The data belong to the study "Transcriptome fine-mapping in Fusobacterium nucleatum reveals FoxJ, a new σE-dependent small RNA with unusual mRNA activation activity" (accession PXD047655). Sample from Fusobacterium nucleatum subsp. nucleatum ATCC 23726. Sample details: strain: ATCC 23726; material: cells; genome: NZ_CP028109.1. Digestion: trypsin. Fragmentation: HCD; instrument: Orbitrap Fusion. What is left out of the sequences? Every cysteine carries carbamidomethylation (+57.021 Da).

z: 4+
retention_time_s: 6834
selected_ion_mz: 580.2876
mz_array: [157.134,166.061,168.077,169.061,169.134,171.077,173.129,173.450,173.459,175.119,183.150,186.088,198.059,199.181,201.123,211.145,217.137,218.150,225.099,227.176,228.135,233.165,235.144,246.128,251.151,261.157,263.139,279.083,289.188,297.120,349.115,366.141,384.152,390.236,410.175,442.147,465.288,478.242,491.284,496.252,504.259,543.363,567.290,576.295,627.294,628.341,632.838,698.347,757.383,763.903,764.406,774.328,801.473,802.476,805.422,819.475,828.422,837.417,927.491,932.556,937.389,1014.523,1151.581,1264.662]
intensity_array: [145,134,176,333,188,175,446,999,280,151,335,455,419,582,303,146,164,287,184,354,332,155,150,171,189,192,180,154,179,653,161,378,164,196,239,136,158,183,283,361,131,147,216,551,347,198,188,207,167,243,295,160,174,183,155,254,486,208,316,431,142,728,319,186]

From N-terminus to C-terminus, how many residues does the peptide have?
Peptide length = 21 residues.

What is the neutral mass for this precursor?
Neutral mass = 4 × (m/z − 1.00728) = 2317.121 Da.

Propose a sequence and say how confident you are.
QGQSLMM(ox)YVIHSVAEHTTAAK, high

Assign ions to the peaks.
b2-H2O	168.08
b2-NH3	169.06
b2	186.09
y2-NH3	201.12
y2	218.15
int. HS	225.10
int. YV-CO	235.14
int. IH	251.15
int. YV	263.14
int. MM(ox)	279.08
y3	289.19
b3-NH3	297.12
b4-NH3	384.15
y4	390.24
int. M(ox)YV	410.18
int. MM(ox)Y	442.15
y5	491.28
b5-H2O	496.25
y11-H2O^2	567.29
y11^2	576.30
b6-H2O	627.29
y6	628.34
y12^2	632.84
y7	757.38
y14^2	763.90
y14^2 M+1	764.41
b7-H2O	774.33
y15-CH4SO^2	805.42
y8	828.42
y15^2	837.42
y9	927.49
b8-H2O	937.39
y10	1014.52
y11	1151.58
y12	1264.66

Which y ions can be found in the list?
y2, y3, y4, y5, y6, y7, y8, y9, y10, y11, y12, y14 and y15.

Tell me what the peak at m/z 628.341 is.
The signal at m/z 628.341 is annotated y6: the last 6 residues (HTTAAK), charge 1+.